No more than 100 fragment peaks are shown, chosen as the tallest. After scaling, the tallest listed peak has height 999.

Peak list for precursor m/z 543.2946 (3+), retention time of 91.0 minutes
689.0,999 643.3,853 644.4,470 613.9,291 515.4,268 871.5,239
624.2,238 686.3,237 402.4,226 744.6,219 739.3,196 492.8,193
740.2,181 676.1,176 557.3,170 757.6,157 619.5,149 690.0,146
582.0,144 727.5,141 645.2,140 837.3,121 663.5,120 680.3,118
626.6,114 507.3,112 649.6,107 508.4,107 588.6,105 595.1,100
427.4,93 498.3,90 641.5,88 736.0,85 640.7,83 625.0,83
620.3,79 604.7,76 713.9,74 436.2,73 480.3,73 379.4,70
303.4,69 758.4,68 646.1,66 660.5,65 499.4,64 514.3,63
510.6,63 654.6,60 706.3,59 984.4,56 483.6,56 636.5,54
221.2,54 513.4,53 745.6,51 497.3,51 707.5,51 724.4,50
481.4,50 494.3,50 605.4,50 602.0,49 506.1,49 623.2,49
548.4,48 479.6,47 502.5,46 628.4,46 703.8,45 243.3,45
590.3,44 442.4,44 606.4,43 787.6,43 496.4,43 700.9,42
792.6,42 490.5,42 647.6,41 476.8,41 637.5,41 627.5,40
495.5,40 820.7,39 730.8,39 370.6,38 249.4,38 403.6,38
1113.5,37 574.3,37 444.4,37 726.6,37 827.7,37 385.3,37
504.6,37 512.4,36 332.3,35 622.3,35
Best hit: NSEKDPSLLELVQR (very high, 99%)
Chemical formula: C69H118N20O25
Calculated mass: 1626.8577 Da
Explained intensity: 33%
Bond coverage: 8 of 13
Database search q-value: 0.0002
Precursor neutral mass: 1626.862 Da
Peak labels: 402.4 -> y3, 515.4 -> y4, 644.4 -> y5, 757.6 -> y6, 649.6 -> y11²⁺, 574.3 -> b5, 871.5 -> b8, 492.8 -> b9²⁺, 613.9 -> b11²⁺, 663.5 -> b12²⁺, 727.5 -> b13²⁺, 385.3 -> y3-NH3, 498.3 -> y4-NH3, 643.3 -> a6, 557.3 -> b10²⁺ or b5-NH3, 403.6 -> y3 M+1

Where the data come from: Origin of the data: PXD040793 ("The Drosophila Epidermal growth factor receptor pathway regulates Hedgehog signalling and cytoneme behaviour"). The sample was sourced from Drosophila melanogaster. Conditions of this sample: material: whole larvae; genotype: act-Gal4, Gal80ts > UAS-Ihog-RFP; treatment: RFP-Trap pull-down of Ihog-RFP; time: 18 h transgene expression; extract: RFP-Trap immunoprecipitate. The proteins were cleaved with trypsin. Acquisition: CID on LTQ Orbitrap Velos. Low-resolution MS/MS; allow 0.5 m/z on fragment masses.